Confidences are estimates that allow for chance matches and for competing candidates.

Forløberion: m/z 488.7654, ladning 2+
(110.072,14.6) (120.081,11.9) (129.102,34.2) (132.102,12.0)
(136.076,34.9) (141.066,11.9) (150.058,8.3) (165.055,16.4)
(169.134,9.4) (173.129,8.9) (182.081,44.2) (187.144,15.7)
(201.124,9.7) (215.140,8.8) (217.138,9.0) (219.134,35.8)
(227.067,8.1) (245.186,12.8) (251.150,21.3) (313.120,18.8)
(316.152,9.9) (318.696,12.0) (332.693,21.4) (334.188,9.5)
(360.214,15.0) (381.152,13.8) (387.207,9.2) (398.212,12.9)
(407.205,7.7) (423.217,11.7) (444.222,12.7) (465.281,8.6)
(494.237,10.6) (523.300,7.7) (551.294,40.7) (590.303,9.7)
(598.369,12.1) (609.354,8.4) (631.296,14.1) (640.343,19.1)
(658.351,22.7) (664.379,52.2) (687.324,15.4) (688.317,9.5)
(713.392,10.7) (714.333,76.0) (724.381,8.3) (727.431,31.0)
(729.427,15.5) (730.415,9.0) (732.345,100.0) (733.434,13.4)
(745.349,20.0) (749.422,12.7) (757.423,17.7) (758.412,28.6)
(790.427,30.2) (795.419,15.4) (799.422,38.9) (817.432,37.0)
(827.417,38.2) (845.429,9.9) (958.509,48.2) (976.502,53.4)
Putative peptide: DQHLHTLL
ID confidence: firm
Error: +2.5 ppm
Cleavages seen: 6 of 7
Protein: Peripheral plasma membrane protein CASK (CASK, O14936)
Stretches of unproven order: D1-Q2
Marked peaks:
110.072	immonium H
132.102	y1
227.067	b2-NH3
245.186	y2
316.152	b5^2+
381.152	b3
423.217	b7^2+
465.281	y4-H2O
494.237	b4
631.296	b5
714.333	b6-H2O
732.345	b6
733.434	y6
817.432	a7
827.417	b7-H2O
845.429	b7

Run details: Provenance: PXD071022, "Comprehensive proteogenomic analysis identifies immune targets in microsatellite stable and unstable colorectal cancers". The sample comes from Homo sapiens. Sample conditions: material: primary tumor tissue (colon); clinical group: colorectal adenocarcinoma; extract: HLA class I peptides (W6/32 immunoprecipitation). No protease digestion was performed before the peptides were measured. The data come from Orbitrap Ascend.